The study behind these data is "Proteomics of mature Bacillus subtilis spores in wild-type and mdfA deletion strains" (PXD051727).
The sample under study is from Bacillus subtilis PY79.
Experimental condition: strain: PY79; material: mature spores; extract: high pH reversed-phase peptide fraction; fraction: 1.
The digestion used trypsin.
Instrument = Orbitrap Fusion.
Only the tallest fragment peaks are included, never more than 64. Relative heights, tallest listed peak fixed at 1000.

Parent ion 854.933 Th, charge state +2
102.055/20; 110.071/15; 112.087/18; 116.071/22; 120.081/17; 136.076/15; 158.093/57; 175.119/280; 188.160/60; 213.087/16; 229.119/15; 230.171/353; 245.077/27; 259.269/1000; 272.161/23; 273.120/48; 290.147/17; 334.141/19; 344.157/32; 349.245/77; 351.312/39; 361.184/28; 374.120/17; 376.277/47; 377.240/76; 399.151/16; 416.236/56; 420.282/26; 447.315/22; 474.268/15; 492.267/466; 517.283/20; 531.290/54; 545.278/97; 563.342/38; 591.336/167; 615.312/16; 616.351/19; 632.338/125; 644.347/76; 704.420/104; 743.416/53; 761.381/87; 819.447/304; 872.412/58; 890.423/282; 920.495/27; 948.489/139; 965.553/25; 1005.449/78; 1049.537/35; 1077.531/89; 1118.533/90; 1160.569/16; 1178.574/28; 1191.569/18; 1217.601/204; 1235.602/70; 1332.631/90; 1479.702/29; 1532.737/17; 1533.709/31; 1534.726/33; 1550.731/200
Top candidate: [TMT6plex]-FDVLDEETGLADR
P(correct): 99%
Chemical formula: C71[13C]4H118N17[15N]O27; Explained intensity: 65%; Cleavages seen: 12 of 12; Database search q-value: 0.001; Protein: Alkyl hydroperoxide reductase C (ahpC, P80239); Species: Bacillus subtilis; Measured neutral mass: 1707.851 Da; Termini: one end was not made by the enzyme; Order taken from the database: none
Assigned peaks:
102.055/20 "immonium E"; 110.071/15 "unknown"; 112.087/18 "immonium R-17"; 116.071/22 "unknown"; 120.081/17 "immonium F"; 136.076/15 "unknown"; 158.093/57 "y1-17"; 175.119/280 "y1"; 188.160/60 "unknown"; 213.087/16 "unknown"; 229.119/15 "int(LD)"; 230.171/353 "cleaved tag"; 245.077/27 "int(DE)"; 259.269/1000 "unknown"; 272.161/23 "int(TGL)"; 273.120/48 "y2-17"; 290.147/17 "y2"; 334.141/19 "unknown"; 344.157/32 "y3-17"; 349.245/77 "a1"; 351.312/39 "unknown"; 361.184/28 "y3"; 374.120/17 "int(DEE)"; 376.277/47 "unknown"; 377.240/76 "b1"; 399.151/16 "unknown"; 416.236/56 "unknown"; 420.282/26 "unknown"; 447.315/22 "unknown"; 474.268/15 "y4"; 492.267/466 "b2"; 517.283/20 "unknown"; 531.290/54 "y5"; 545.278/97 "unknown"; 563.342/38 "a3"; 591.336/167 "b3"; 615.312/16 "y6-17"; 616.351/19 "unknown"; 632.338/125 "y6"; 644.347/76 "unknown"; 704.420/104 "b4"; 743.416/53 "unknown"; 761.381/87 "y7"; 819.447/304 "b5"; 872.412/58 "y8-18"; 890.423/282 "y8"; 920.495/27 "a6"; 948.489/139 "b6"; 965.553/25 "unknown"; 1005.449/78 "y9"; 1049.537/35 "a7"; 1077.531/89 "b7"; 1118.533/90 "y10"; 1160.569/16 "b8-18"; 1178.574/28 "b8"; 1191.569/18 "unknown"; 1217.601/204 "y11"; 1235.602/70 "b9"; 1332.631/90 "y12"; 1479.702/29 "unknown"; 1532.737/17 "unknown"; 1533.709/31 "unknown"; 1534.726/33 "unknown"; 1550.731/200 "unknown"